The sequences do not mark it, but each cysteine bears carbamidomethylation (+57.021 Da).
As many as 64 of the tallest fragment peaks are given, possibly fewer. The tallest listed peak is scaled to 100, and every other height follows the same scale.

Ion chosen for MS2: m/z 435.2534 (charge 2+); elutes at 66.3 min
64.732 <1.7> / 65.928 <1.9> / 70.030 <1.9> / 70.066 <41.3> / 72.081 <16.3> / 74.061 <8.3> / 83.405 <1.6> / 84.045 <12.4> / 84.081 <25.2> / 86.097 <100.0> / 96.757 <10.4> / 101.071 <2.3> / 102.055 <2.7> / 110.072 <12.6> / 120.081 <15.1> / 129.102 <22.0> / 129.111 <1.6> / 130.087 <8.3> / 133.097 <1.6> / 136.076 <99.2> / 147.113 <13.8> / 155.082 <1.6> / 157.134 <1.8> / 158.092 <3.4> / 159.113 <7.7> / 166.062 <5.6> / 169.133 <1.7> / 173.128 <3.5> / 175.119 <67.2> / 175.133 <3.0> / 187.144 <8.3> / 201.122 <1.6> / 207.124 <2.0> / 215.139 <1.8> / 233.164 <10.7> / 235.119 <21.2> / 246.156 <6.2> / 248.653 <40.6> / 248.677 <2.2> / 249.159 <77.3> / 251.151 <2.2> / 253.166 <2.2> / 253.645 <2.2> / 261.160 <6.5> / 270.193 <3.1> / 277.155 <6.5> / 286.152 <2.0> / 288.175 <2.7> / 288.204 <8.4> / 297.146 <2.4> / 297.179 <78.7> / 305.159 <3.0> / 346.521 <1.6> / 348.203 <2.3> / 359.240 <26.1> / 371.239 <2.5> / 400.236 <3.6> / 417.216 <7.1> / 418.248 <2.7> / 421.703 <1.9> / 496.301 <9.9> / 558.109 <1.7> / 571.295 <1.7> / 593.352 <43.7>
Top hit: YLPHIAR (0.95)
Modified residues: none
Intensity explained: 72%
Precursor neutral mass: 868.492 Da
Ion assignments: 70.07 immonium P; 86.10 immonium L/I; 110.07 immonium H; 136.08 immonium Y; 158.09 y1-NH3+; 175.12 y1+; 207.12 int PH-CO; 235.12 int PH; 246.16 y2+; 248.65 y4++; 249.16 a2+; 251.15 int HI; 277.16 b2+; 297.18 y5++; 348.20 int LPH; 359.24 y3+; 496.30 y4+; 593.35 y5+

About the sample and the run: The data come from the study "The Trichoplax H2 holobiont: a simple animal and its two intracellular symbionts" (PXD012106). Organism(s): Trichoplax sp. H2. Sample details: material: whole animals. The protease here was trypsin. MS instrument: Q Exactive | fragmentation: HCD.